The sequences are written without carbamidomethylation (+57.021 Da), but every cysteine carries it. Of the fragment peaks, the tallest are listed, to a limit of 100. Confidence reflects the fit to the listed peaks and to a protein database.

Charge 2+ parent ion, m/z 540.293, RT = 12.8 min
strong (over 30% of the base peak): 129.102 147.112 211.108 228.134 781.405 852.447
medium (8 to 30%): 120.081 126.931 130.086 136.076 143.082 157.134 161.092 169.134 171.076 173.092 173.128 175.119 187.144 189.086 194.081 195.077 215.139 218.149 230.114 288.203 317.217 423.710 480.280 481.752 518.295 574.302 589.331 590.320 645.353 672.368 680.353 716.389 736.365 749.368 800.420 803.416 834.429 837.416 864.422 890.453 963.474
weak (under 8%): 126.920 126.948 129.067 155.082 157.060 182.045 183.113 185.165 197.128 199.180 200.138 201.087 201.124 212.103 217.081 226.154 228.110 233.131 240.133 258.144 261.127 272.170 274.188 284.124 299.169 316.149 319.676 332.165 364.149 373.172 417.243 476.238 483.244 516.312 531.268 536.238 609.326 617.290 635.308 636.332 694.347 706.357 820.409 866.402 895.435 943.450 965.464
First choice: VQATAEYVAK
Estimated probability: 0.99
Matched intensity: 43%
Cleavages seen: 8 of 9
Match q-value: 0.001
Observed mass: 1078.571 Da
Residues the ladder does not order: V1-Q2
Peak labels: y1 +K 147.112; y2 +A 218.149; y3 +V 317.217; y4 +Y 480.280; y5 +E 609.326; y6 +A 680.353; y7 +T 781.405; y8 +A 852.447; b2 +VQ 228.134; b3 +A 299.169; y1-H2O 129.102; y1-NH3 130.086; y2-NH3 201.124; y6-NH3(2+) 332.165; y8-H2O 834.429; y9-NH3 963.474; y9-H2O(2+) 481.752; b2-NH3 211.108; a2 200.138; int AEY 364.149; int ATAE 373.172; imm. Y 136.076

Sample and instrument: Protein cleavage by trypsin. MS/MS fragmentation: HCD.